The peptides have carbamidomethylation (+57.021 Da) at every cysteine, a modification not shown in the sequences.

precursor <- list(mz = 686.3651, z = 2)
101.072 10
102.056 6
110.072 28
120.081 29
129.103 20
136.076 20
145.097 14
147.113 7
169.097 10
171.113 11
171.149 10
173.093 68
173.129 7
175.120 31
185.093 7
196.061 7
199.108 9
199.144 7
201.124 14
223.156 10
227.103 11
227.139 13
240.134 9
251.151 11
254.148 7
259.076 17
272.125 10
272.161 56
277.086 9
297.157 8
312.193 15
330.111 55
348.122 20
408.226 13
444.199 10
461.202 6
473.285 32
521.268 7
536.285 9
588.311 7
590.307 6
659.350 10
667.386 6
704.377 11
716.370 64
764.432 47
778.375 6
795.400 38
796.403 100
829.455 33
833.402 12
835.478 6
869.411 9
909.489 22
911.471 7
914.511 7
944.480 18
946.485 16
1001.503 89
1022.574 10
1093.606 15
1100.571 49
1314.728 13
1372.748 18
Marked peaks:
175.120	y1+
473.285	y5+
588.311	y6+
659.350	y7+
716.370	y8+
829.455	y9+
944.480	y10+
1001.503	y11+
1100.571	y12+
173.093	b2+
272.161	b3+
254.148	b3-H2O+
145.097	a2+
272.125	internal VGD
Sequence: TAVVGDIGADVGAAR
Estimated probability: 99%
Modifications: none
Theoretical neutral mass: 1370.7154 Da
Mass error: +0.2 ppm
Explained intensity: 39%
Bonds covered: 10 of 14
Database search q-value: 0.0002
From protein: D,D-heptose 1,7-bisphosphate phosphatase (gmhB, A0ABY3YW08)
Residues: 173-187
Protein's organism: Streptomyces rimosus

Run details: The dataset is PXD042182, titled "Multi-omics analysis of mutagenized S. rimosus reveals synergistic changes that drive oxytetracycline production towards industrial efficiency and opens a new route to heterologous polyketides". The sample is from Streptomyces rimosus subsp. rimosus. Sample conditions: material: cells. Digestion: trypsin. Spectrometer: Q Exactive HF. Where isotope peaks gave a fragment's charge, it was converted to its singly charged m/z.